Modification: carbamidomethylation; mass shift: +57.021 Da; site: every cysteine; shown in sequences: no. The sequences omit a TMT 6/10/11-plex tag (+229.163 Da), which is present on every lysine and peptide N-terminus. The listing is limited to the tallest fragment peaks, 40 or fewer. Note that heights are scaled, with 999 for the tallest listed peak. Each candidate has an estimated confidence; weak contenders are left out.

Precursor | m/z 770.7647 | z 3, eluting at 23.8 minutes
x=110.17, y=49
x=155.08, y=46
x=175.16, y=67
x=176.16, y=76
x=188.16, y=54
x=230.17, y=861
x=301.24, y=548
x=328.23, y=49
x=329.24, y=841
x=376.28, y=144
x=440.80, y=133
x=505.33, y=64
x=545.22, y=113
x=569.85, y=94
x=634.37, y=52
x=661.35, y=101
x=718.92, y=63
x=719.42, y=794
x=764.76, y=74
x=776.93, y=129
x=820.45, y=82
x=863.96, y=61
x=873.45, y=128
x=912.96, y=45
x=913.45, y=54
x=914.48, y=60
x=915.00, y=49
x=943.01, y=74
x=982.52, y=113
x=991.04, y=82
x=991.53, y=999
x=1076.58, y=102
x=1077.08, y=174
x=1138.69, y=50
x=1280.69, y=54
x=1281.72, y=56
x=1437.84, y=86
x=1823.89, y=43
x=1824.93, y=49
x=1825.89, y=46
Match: VPGTSSN(deam)GLEEEFKK, very high
Modified residues: deamidation on N7; Molecular formula: C94[13C]12H171N20[15N]3O33; Error: -0.0 ppm; Share of listed intensity explained: 83%; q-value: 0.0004; Measured neutral mass: 2309.272 Da
Peaks accounted for:
y1 +K 376.28
y3++ +FK 440.80
y4++ +E 505.33
y5 +E 1138.69
y5++ 569.85
y6++ +E 634.37
y8 +GL 1437.84
y8++ 719.42
y9++ +N(deam) 776.93
y10++ +S 820.45
y11++ +S 863.96
y13++ +GT 943.01
y14++ +P 991.53
y14+++ 661.35
b1 +V 329.24
b7 873.45
y14-H2O++ 982.52
b8-NH3 913.45
a1 301.24
p-H2O+++ 764.76
PG internal 155.08
PGTSSN(deam) internal 545.22
cleaved tag 230.17

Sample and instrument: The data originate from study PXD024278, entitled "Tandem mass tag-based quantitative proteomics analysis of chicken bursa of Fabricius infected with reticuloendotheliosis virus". The sample analysed here came from Gallus gallus. Experimental condition: strain: specific-pathogen-free chicken; material: bursa of Fabricius; fraction: 8. Digestion was done with trypsin. Acquisition: HCD on Q Exactive Plus.